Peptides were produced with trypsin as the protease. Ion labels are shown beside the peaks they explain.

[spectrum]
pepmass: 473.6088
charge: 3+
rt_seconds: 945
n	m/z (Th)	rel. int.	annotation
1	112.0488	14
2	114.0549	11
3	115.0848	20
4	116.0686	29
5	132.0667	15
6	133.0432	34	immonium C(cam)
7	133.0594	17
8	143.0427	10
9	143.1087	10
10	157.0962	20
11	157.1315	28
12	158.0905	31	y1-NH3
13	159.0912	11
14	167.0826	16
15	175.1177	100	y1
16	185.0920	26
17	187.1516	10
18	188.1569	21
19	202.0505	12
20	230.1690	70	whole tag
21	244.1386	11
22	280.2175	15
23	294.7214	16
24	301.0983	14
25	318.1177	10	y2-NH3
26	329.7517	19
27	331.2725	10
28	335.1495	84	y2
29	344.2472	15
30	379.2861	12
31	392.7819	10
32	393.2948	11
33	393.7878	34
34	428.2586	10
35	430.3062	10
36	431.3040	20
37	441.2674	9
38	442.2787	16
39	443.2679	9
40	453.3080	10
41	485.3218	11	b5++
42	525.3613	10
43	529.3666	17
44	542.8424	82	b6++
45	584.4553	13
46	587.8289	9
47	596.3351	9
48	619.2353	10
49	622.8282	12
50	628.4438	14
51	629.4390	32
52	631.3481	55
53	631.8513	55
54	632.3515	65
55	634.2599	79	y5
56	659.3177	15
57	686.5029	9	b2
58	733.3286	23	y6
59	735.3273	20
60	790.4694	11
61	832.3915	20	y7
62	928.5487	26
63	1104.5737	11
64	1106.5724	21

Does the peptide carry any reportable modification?
Yes, modified as follows: a TMT 6/10/11-plex tag on the N-terminus, a TMT 6/10/11-plex tag on K1 and carbamidomethylation on C7.

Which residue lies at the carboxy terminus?
R (arginine).

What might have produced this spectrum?
[TMT6plex]-K[TMT6plex]VVPSDC[Carbamidomethyl]R, probability 99%

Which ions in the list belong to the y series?
y1, y2, y5, y6 and y7.

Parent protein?
Ribosomal_L2_C domain-containing protein (HaLaN_25972, A0A699ZXE9, Haematococcus lacustris), residues 181 to 188.

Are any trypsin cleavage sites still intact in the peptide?
Yes, 1; the enzyme did not cut after K1.

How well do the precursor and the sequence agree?
The calculated m/z is 473.6112, so the error is -5.0 ppm.